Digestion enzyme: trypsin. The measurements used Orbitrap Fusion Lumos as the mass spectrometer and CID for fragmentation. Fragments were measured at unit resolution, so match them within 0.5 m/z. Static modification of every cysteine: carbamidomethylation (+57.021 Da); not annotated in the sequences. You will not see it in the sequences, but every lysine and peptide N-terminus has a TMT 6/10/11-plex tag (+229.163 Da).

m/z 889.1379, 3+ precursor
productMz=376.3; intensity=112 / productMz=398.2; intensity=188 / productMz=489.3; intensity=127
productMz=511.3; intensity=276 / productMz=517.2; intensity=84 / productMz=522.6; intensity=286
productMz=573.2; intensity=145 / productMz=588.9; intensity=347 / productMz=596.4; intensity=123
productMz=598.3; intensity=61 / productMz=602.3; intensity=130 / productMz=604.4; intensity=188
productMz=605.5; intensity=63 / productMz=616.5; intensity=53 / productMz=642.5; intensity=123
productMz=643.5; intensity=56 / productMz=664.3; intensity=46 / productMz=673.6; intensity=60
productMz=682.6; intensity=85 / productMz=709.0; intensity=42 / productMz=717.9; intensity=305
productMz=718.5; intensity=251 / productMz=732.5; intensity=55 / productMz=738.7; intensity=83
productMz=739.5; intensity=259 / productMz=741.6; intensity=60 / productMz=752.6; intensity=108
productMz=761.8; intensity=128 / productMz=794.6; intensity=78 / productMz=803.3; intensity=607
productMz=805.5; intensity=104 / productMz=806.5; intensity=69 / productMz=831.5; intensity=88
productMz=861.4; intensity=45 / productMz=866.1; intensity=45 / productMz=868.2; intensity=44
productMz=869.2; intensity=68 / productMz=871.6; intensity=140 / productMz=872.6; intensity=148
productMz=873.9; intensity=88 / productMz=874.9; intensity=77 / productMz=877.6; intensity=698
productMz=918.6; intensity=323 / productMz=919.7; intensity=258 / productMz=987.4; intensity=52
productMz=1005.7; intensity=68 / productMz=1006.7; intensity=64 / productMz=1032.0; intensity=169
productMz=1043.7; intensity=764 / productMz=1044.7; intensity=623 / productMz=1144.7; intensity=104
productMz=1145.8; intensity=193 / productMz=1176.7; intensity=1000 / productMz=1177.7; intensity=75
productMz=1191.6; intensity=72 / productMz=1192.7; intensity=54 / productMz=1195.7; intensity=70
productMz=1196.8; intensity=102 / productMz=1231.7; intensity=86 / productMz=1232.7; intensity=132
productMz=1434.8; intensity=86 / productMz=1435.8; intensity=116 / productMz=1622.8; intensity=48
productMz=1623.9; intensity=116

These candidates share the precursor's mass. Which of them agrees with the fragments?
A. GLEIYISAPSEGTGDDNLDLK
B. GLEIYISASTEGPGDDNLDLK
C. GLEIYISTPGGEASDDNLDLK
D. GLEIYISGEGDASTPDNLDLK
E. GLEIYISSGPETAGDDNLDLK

D

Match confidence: 99%
Assignments:
376.3 y1+
489.3 y2+
511.3 b3-H2O+
522.6 y7++
573.2 y8++
596.4 b9++
604.4 y3+
605.5 y3+ M+1
642.5 b4+
643.5 b4+ M+1
673.6 b11-H2O++
682.6 b11++
709.0 b12-H2O++
717.9 b12++
752.6 b13-H2O++
761.8 b13++
803.3 b14-H2O++
805.5 b5+
806.5 b5+ M+1
918.6 b6+
1005.7 b7+
1032.0 b18++
1043.7 y7+
1044.7 y7+ M+1
1144.7 y8+
1145.8 b20++
1191.6 b9+
1192.7 b9+ M+1
1231.7 y9+
1434.8 b12+
1622.8 b14+